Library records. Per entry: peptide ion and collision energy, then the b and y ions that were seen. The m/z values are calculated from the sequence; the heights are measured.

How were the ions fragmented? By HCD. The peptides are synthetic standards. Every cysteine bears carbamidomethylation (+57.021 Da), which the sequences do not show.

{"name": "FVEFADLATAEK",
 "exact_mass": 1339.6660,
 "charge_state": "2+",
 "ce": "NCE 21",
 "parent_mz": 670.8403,
 "data": [[147.113, 9, "y1"], [247.144, 100, "b2"], [347.193, 6, "y3"], [376.187, 42, "b3"], [448.240, 18, "y4"], [519.277, 16, "y5"], [523.255, 9, "b4"], [547.772, 11, "y10++"], [594.292, 17, "b5"], [597.306, 4, "y11++"], [632.361, 9, "y6"], [709.319, 4, "b6"], [747.388, 26, "y7"], [818.425, 39, "y8"], [893.440, 11, "b8"], [965.494, 45, "y9"], [1094.536, 94, "y10"], [1193.605, 3, "y11"]]}

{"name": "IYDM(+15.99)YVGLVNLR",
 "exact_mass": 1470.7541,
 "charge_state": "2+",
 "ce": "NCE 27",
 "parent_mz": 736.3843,
 "data": [[175.119, 4, "y1"], [277.155, 11, "b2"], [288.203, 4, "y2"], [392.182, 14, "b3"], [402.246, 16, "y3"], [467.279, 1, "y8++"], [501.314, 18, "y4"], [539.217, 11, "b4"], [540.797, 3, "y9++"], [598.311, 4, "y10++"], [614.398, 9, "y5"], [671.420, 100, "y6"], [679.842, 9, "y11++"], [702.280, 8, "b5"], [770.488, 50, "y7"], [801.349, 5, "b6"], [858.370, 3, "b7"], [933.552, 36, "y8"], [971.454, 2, "b8"], [1070.523, 1, "b9"], [1080.587, 11, "y9"], [1195.614, 39, "y10"], [1358.677, 5, "y11"]]}

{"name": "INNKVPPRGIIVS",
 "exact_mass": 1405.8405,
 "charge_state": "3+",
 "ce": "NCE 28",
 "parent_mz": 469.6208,
 "data": [[106.050, 37, "y1"], [205.118, 9, "y2"], [228.134, 7, "b2"], [318.202, 1, "y3"], [342.177, 3, "b3"], [371.235, 1, "y7++"], [419.761, 1, "y8++"], [460.277, 1, "b8++"], [470.272, 18, "b4"], [488.308, 3, "y5"], [545.330, 33, "b10++"], [569.341, 13, "b5"], [601.872, 100, "b11++"], [647.385, 2, "y12++"], [651.406, 27, "b12++"], [741.462, 1, "y7"], [838.515, 1, "y8"], [1089.653, 3, "b10"], [1202.737, 2, "b11"]]}

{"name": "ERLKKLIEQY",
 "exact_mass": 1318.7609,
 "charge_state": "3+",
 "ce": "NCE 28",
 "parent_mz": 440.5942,
 "data": [[182.081, 71, "y1"], [286.151, 4, "b2"], [310.140, 2, "y2"], [328.216, 9, "b5++"], [384.758, 15, "b6++"], [399.235, 3, "b3"], [441.300, 50, "b7++"], [505.821, 67, "b8++"], [527.330, 10, "b4"], [569.851, 100, "b9++"], [655.425, 5, "b5"], [768.509, 5, "b6"], [881.593, 4, "b7"], [1010.636, 1, "b8"]]}

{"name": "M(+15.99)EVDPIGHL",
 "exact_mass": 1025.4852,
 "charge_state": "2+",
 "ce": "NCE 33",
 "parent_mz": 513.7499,
 "data": [[132.102, 2, "y1"], [268.663, 9, "y5++"], [269.161, 38, "y2"], [277.085, 43, "b2"], [326.177, 54, "y6++"], [326.182, 54, "y3"], [376.154, 28, "b3"], [439.266, 12, "y4"], [448.203, 2, "b8++"], [491.181, 10, "b4"], [536.319, 100, "y5"], [588.233, 1, "b5"], [651.346, 48, "y6"], [750.414, 30, "y7"], [758.339, 6, "b7"], [879.457, 8, "y8"]]}

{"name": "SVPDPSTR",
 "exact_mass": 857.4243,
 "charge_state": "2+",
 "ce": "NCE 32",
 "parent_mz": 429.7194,
 "data": [[175.119, 2, "y1"], [187.108, 7, "b2"], [230.629, 9, "y4++"], [276.167, 1, "y2"], [288.143, 1, "y5++"], [336.669, 21, "y6++"], [363.199, 2, "y3"], [386.203, 1, "y7++"], [460.251, 100, "y4"], [575.278, 9, "y5"], [672.331, 21, "y6"]]}

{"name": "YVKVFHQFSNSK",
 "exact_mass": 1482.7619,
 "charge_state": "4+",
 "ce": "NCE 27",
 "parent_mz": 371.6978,
 "data": [[117.576, 4, "y2++"], [147.113, 100, "y1"], [234.145, 75, "y2"], [263.139, 26, "b2"], [301.501, 8, "b7+++"], [348.188, 57, "y3"], [379.534, 9, "b9+++"], [387.719, 49, "b6++"], [407.884, 16, "y10+++"], [424.206, 37, "y7++"], [435.220, 69, "y4"], [440.907, 43, "y11+++"], [451.748, 76, "b7++"], [497.741, 27, "y8++"], [525.282, 16, "b8++"], [547.275, 65, "y9++"], [582.288, 23, "y5"], [611.322, 40, "y10++"], [710.347, 14, "y6"], [774.430, 41, "b6"]]}

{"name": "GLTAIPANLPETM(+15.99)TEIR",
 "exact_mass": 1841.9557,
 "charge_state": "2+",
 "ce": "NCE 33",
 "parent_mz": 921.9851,
 "data": [[171.113, 6, "b2"], [175.119, 7, "y1"], [272.160, 26, "b3"], [288.203, 8, "y2"], [343.198, 69, "b4"], [417.246, 2, "y3"], [456.282, 13, "b5"], [496.740, 4, "y8++"], [518.293, 2, "y4"], [694.348, 16, "y12++"], [738.414, 1, "b8"], [750.890, 2, "y13++"], [766.376, 5, "y6"], [851.499, 1, "b9"], [895.419, 2, "y7"], [992.472, 49, "y8"], [1105.556, 7, "y9"], [1219.599, 7, "y10"], [1290.636, 6, "y11"], [1325.677, 1, "b13"], [1387.689, 100, "y12"], [1500.773, 2, "y13"]]}

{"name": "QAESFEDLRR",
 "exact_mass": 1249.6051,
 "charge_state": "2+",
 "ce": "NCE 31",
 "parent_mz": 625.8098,
 "data": [[175.119, 100, "y1"], [200.103, 30, "b2"], [329.146, 22, "b3"], [331.220, 6, "y2"], [416.178, 6, "b4"], [418.225, 8, "y6++"], [444.304, 79, "y3"], [461.741, 92, "y7++"], [526.262, 28, "y8++"], [538.754, 8, "b9++"], [559.331, 24, "y4"], [561.781, 28, "y9++"], [563.246, 2, "b5"], [688.374, 7, "y5"], [692.289, 3, "b6"], [807.316, 14, "b7"], [835.442, 8, "y6"], [922.474, 19, "y7"], [1051.517, 16, "y8"], [1076.501, 29, "b9"], [1122.554, 7, "y9"]]}

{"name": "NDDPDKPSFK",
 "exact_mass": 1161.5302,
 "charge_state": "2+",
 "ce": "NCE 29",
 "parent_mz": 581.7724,
 "data": [[147.113, 16, "y1"], [230.077, 58, "b2"], [294.181, 9, "y2"], [345.104, 33, "b3"], [361.198, 1, "y6++"], [381.213, 6, "y3"], [409.724, 56, "y7++"], [442.157, 1, "b4"], [467.237, 39, "y8++"], [478.266, 58, "y4"], [524.751, 22, "y9++"], [557.184, 4, "b5"], [606.361, 27, "y5"], [685.279, 1, "b6"], [721.388, 11, "y6"], [818.441, 100, "y7"], [869.364, 3, "b8"], [933.468, 24, "y8"], [1016.432, 5, "b9"], [1048.495, 6, "y9"]]}